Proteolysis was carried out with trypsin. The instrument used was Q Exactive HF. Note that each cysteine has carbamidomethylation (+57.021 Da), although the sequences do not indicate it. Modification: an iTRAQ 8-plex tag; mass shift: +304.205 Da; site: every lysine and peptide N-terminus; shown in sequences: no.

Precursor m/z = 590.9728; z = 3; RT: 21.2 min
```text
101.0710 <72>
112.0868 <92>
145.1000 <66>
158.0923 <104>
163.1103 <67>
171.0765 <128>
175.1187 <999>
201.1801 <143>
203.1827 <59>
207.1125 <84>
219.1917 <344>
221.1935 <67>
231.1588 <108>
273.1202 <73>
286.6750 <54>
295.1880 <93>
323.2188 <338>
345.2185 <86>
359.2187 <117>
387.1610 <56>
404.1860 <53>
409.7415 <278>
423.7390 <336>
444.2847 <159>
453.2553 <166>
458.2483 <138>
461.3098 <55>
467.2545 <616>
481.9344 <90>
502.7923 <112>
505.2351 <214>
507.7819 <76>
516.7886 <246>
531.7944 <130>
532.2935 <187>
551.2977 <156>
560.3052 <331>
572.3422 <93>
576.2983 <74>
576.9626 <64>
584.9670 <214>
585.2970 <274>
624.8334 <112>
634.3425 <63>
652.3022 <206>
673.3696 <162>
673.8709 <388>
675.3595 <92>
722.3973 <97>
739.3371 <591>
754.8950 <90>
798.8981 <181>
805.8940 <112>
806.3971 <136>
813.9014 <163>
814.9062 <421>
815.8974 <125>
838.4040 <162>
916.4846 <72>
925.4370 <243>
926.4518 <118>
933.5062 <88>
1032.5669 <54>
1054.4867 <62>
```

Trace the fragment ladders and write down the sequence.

The precursor at m/z 590.9728, charge 3+, has a neutral mass of 1769.897 Da.

Stepping through the y ions from the C-terminus, beginning from water plus a proton (19.018):
y1 175.1187: +156.1009 = R
y3 404.1860: +229.0673 = a gap consistent with D + N
y4 505.2351: +101.0491 = T
y5 652.3022: +147.0671 = F
y6 739.3371: +87.0349 = S
y7 838.4040: +99.0669 = V
y8 925.4370: +87.0330 = S
y9 1054.4867: +129.0497 = E
Final y -> MH+: 716.42 = unidentified residues

b ions read from the N-terminal end; the starting point is a proton (1.007):
b1 461.3098: +460.3025 = R with the terminal +304.21
b(n) 933.5062: +472.1964 = unidentified residues
b(n) 1032.5669: +99.0607 = V

From b 461.3098, y 1054.4867 and the neutral mass: 256.11 = maybe Q + Q

Reading, N- to C-terminus: R[gap 256.11]ESVSFT[gap 229.0673]R (unresolved stretches are given as masses).

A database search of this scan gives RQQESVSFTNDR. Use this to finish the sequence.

The gap of 256.11 is QQ, calculated 256.117.
The gap of 229.0673 is ND, calculated 229.070.
Total: 1769.896 Da calculated, 1769.897 Da from the precursor.

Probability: 99%
Identified fragments: immonium Q 101.0710 | immonium R-NH3 112.0868 | y1-NH3 158.0923 | y1 175.1187 | b1++ 231.1588 | y2-NH3 273.1202 | b2-NH3++ 286.6750 | b2++ 295.1880 | b3++ 359.2187 | y3-NH3 387.1610 | y3 404.1860 | b4++ 423.7390 | b5-H2O++ 458.2483 | b1 461.3098 | b5++ 467.2545 | y4 505.2351 | b6-H2O++ 507.7819 | b6++ 516.7886 | b7-H2O++ 551.2977 | b7++ 560.3052 | b2-NH3 572.3422 | precursor-H2O+++ 584.9670 | precursor-NH3+++ 585.2970 | b8-H2O++ 624.8334 | y5 652.3022 | b9-H2O++ 675.3595 | y6 739.3371 | b11++ 798.8981 | y7 838.4040 | b5-NH3 916.4846 | y8 925.4370 | b5 933.5062 | b6 1032.5669 | y9 1054.4867